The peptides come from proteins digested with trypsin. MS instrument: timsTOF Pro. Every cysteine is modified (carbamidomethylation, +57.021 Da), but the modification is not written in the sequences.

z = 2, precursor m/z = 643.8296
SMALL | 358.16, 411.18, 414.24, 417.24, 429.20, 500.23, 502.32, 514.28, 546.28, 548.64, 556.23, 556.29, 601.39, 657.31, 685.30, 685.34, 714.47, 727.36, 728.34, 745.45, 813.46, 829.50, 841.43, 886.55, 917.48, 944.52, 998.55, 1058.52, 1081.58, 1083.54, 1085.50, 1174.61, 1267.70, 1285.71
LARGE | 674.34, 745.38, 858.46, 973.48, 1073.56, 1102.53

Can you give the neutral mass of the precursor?
Evaluating 2 × (m/z − 1.00728) gives 1285.645 Da.

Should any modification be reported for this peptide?
Nope.

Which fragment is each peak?
- 417.24: y(3)
- 546.28: y(4)
- 674.34: y(5)
- 745.38: y(6)
- 858.46: y(7)
- 973.48: y(8)
- 1102.53: y(9)
- 429.20: b(4)
- 657.31: y(5)-NH3
- 727.36: y(6)-H2O
- 728.34: y(6)-NH3
- 841.43: y(7)-NH3
- 1085.50: y(9)-NH3
- 411.18: b(4)-H2O
- 358.16: int(LED)
- 500.23: int(QELE)

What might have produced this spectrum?
1) ALEDLAQELER: confident

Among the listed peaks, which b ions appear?
b4.

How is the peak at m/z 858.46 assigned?
At m/z 858.46: y(7), corresponding to the last 7 residues (LAQELER), charge 1+.